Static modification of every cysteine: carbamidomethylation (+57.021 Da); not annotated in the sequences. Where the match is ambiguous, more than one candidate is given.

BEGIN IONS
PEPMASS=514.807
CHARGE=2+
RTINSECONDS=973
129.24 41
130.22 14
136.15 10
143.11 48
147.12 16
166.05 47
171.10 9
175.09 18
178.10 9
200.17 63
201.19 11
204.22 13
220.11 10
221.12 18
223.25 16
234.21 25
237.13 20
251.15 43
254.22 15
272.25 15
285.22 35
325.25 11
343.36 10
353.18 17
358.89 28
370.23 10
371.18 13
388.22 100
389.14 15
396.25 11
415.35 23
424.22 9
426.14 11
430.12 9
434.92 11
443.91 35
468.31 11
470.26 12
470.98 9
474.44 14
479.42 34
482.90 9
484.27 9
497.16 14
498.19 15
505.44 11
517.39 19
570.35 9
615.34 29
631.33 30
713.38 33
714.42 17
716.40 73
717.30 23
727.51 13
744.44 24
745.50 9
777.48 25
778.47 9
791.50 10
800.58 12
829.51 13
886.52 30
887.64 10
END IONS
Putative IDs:
1. AAGLTVKPSGK	99%
PTMs: none; Molecular formula: C45H81N13O14; Calculated mass: 1027.6026 Da; Taxon: Homo sapiens; Measured neutral mass: 1027.599 Da; Residues whose order the peaks leave open: V6-K7, P8-S9
Matched peaks:
* 143.11 = b2
* 147.12 = y1
* 200.17 = b3
* 204.22 = y2
* 285.22 = a4
* 358.89 = y7²⁺
* 370.23 = y4-H2O
* 371.18 = y4-NH3
* 388.22 = y4
* 389.14 = y4 isotope
* 396.25 = b5-H2O
* 415.35 = y8²⁺
* 443.91 = y9²⁺
* 479.42 = y10²⁺
* 615.34 = y6
* 716.40 = y7
* 717.30 = y7 isotope
* 829.51 = y8
* 886.52 = y9
* 887.64 = y9 isotope

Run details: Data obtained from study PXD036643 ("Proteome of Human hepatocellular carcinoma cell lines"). Species of origin: Homo sapiens. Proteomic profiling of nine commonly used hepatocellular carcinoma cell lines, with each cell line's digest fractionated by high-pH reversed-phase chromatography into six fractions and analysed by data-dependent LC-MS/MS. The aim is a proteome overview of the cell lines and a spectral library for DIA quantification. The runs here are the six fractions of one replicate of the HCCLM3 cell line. Sample conditions: run type: fraction series; strain: HCCLM3; material: cultured cells; health: hepatocellular carcinoma; medium: DMEM with 10% fetal bovine serum; extract: whole-cell lysate tryptic peptides, high-pH reversed-phase fractionated; fraction: 4. Protease used: trypsin. Data were collected with HCD fragmentation on Q Exactive HF. Low-resolution MS/MS; allow 0.5 m/z on fragment masses.